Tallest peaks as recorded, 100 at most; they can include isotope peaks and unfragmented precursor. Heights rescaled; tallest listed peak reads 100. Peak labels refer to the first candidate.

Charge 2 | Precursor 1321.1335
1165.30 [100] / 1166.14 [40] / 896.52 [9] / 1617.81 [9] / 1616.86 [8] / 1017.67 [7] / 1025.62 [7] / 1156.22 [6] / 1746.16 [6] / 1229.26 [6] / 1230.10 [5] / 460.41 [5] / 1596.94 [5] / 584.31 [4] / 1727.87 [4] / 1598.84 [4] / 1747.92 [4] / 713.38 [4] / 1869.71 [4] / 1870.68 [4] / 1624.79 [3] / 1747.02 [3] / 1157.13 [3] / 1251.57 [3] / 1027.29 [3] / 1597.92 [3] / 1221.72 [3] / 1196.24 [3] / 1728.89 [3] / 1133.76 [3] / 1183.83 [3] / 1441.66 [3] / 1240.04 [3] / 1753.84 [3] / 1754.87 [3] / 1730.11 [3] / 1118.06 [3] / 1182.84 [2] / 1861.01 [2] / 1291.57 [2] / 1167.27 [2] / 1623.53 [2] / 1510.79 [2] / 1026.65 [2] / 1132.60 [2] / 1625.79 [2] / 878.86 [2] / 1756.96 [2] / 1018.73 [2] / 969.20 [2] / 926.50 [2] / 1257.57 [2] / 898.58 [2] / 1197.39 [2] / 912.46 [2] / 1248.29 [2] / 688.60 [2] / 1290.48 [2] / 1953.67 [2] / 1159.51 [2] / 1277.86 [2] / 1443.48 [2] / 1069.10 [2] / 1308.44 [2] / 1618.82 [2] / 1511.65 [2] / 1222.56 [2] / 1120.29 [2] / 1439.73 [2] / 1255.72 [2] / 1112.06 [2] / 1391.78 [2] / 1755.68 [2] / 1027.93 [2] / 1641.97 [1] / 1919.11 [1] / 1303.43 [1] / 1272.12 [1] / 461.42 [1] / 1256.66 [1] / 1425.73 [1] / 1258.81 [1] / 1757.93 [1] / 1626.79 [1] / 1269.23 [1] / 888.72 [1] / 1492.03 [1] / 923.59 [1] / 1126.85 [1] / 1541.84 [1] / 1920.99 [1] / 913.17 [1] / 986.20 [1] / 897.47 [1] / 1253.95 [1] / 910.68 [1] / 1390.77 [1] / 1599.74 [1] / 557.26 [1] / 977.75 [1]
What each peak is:
y21++	1165.30
b9+	896.52
y14+ iso1	1617.81
y14+	1616.86
y9+	1017.67
b10+	1025.62
y4+	460.41
y15-H2O+	1727.87
y14-H2O+	1598.84
b15+	1624.79
b12+	1251.57
y22++	1221.72
b16+	1753.84
b16+ iso1	1754.87
y16+	1861.01
b10+ iso1	1026.65
y10+	1132.60
b15+ iso1	1625.79
y9+ iso1	1018.73
y4+ iso1	461.42
b9+ iso1	897.47
y14-H2O+ iso1	1599.74
Candidates: {"KAIPPGC(+57.02)GDEPEEEDESILDTVIK": "99%"}
Formula: C112H181N27O44S
Calculated mass: 2640.2476 Da
Explained intensity: 46%
Species: Mus musculus
Order not shown by the fragments: K1-A2, P4-G8, P11-E12, S17-D20, T21-K24

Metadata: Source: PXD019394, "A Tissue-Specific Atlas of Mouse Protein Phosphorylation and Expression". The sample analysed here came from Mus musculus. Experimental condition: run type: fraction series; material: brain; extract: whole proteome, in-gel tryptic digest; fraction: 11. Protease for the digest: trypsin. The instrument in this experiment was LTQ Orbitrap; ions were fragmented by CID. Fragments were measured at unit resolution, so match them within 0.5 m/z.